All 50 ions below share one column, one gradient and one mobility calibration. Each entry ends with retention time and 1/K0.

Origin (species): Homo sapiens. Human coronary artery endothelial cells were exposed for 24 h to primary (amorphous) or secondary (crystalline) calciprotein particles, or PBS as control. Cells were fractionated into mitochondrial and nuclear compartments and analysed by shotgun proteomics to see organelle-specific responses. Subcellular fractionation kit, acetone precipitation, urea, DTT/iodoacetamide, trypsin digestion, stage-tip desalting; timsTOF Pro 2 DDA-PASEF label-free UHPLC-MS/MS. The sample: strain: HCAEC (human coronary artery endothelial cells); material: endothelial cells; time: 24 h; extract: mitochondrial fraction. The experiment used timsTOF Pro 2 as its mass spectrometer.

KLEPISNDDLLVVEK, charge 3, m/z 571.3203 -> 1/K0 0.798, RT 32.0 min
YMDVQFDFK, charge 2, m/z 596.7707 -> 1/K0 0.864, RT 35.3 min
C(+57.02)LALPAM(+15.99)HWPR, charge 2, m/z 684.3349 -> 1/K0 0.939, RT 36.5 min
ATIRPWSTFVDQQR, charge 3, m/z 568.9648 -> 1/K0 0.817, RT 28.7 min
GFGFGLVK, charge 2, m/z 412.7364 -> 1/K0 0.769, RT 32.3 min
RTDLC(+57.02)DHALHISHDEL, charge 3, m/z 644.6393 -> 1/K0 0.848, RT 19.9 min
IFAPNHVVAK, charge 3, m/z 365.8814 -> 1/K0 0.712, RT 13.4 min
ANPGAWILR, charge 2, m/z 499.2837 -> 1/K0 0.805, RT 29.0 min
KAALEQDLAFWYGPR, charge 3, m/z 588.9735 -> 1/K0 0.825, RT 39.3 min
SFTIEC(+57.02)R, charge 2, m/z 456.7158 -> 1/K0 0.800, RT 14.8 min
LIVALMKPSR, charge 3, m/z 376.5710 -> 1/K0 0.780, RT 23.6 min
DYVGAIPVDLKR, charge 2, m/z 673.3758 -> 1/K0 0.970, RT 29.1 min
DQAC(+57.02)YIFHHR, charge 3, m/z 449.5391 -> 1/K0 0.721, RT 12.1 min
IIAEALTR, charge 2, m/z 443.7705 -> 1/K0 0.780, RT 18.1 min
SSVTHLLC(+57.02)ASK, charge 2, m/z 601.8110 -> 1/K0 0.905, RT 14.2 min
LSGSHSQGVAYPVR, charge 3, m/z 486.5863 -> 1/K0 0.804, RT 11.1 min
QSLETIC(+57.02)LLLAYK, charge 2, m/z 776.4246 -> 1/K0 1.032, RT 47.1 min
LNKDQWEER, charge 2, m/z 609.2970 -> 1/K0 0.892, RT 9.2 min
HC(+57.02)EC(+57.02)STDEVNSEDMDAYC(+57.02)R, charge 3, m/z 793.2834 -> 1/K0 0.876, RT 15.4 min
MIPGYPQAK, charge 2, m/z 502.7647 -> 1/K0 0.816, RT 16.4 min
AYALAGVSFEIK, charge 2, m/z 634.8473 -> 1/K0 0.952, RT 39.6 min
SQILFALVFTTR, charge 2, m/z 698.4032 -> 1/K0 0.991, RT 51.2 min
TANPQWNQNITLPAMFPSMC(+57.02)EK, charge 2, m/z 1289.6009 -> 1/K0 1.298, RT 47.3 min
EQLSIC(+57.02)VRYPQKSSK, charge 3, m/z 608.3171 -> 1/K0 0.839, RT 17.5 min
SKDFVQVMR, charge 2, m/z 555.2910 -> 1/K0 0.880, RT 15.1 min
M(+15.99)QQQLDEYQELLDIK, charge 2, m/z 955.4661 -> 1/K0 1.134, RT 41.5 min
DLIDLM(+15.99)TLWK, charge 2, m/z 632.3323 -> 1/K0 0.918, RT 42.6 min
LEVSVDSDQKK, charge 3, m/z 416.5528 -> 1/K0 0.735, RT 10.2 min
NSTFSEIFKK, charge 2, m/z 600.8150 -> 1/K0 0.894, RT 21.3 min
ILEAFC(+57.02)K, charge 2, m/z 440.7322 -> 1/K0 0.763, RT 20.1 min
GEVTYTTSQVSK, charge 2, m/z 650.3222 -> 1/K0 0.913, RT 11.0 min
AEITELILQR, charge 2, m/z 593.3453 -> 1/K0 0.902, RT 36.0 min
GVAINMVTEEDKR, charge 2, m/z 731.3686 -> 1/K0 1.010, RT 18.1 min
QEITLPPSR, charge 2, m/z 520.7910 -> 1/K0 0.832, RT 18.0 min
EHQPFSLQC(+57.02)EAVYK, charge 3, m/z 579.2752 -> 1/K0 0.766, RT 23.5 min
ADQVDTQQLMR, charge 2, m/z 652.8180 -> 1/K0 0.919, RT 17.6 min
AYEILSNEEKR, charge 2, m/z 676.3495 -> 1/K0 0.969, RT 13.6 min
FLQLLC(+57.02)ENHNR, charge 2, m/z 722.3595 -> 1/K0 1.006, RT 24.3 min
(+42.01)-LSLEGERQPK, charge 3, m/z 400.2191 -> 1/K0 0.736, RT 13.8 min
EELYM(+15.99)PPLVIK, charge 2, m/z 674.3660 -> 1/K0 0.943, RT 36.1 min
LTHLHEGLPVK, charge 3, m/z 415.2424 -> 1/K0 0.784, RT 12.6 min
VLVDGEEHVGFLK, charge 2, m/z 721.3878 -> 1/K0 1.018, RT 28.0 min
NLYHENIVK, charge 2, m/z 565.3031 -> 1/K0 0.866, RT 12.2 min
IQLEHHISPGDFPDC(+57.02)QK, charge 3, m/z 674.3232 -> 1/K0 0.861, RT 21.2 min
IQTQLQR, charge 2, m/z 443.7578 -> 1/K0 0.774, RT 9.4 min
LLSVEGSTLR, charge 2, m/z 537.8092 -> 1/K0 0.835, RT 22.6 min
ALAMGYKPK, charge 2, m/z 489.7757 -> 1/K0 0.856, RT 10.7 min
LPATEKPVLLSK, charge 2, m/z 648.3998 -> 1/K0 0.966, RT 19.0 min
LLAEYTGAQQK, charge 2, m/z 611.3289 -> 1/K0 0.895, RT 34.8 min
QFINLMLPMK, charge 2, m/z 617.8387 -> 1/K0 0.917, RT 45.4 min